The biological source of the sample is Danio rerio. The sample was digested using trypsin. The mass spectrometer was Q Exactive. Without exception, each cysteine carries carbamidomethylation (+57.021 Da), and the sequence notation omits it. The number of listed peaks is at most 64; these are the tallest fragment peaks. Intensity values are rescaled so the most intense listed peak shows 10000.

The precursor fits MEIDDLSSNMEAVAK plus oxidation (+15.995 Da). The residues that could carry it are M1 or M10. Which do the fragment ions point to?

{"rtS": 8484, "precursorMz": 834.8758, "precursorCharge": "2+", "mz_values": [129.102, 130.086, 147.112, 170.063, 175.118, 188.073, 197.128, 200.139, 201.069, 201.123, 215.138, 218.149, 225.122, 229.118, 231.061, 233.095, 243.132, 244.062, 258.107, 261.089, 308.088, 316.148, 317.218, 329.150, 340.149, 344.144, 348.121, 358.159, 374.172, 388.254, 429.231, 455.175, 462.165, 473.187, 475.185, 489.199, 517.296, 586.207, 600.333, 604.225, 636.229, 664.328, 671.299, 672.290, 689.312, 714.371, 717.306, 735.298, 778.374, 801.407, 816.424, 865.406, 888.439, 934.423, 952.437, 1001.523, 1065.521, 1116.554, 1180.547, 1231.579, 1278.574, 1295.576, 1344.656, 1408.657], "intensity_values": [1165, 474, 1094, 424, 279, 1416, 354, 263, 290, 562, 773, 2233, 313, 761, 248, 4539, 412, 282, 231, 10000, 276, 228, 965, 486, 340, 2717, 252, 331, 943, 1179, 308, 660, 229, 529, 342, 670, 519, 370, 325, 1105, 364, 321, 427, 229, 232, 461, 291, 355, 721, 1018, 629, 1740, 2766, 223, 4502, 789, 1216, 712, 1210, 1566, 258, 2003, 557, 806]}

MEIDDLSSNM[+15.9949]EAVAK, modified at M10. The fragment evidence, b2 at 261.089, y9 at 952.437 and y12 at 1295.576, agrees with M10 but not with M1.

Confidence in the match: 99%
Fragment matches: b2 at 261.089 | a2 at 233.095 | y9 at 952.437 | y9-CH4SO at 888.439 | internal IDD at 344.144 | y2 at 218.149 | y12 at 1295.576 | y8 at 865.406 | y12-CH4SO at 1231.579 | y10 at 1065.521 | y11 at 1180.547 | y4 at 388.254 | y1-H2O at 129.102 | b5 at 604.225 | y1 at 147.112 | y8-CH4SO at 801.407 | y3 at 317.218 | b3 at 374.172 | y13 at 1408.657 | y10-CH4SO at 1001.523 | internal EI-CO at 215.138 | internal ID at 229.118 | y7 at 778.374 | y11-CH4SO at 1116.554 | b4 at 489.199 | y2-NH3 at 201.123 | y13-CH4SO at 1344.656 | internal EIDD at 473.187 | y5 at 517.296 | y1-NH3 at 130.086 | y7-CH4SO at 714.371 | internal EI at 243.132 | internal EID-H2O at 340.149 | internal EID at 358.159 | y6-CH4SO at 600.333 | y6 at 664.328 | internal EI-H2O at 225.122 | b6 at 717.306 | y2-H2O at 200.139 | internal M[+15.9949]EA at 348.121 | internal DD at 231.061 | a6 at 689.312 | internal NM[+15.9949]EA at 462.165 | internal DLS at 316.148 | y9-H2O at 934.423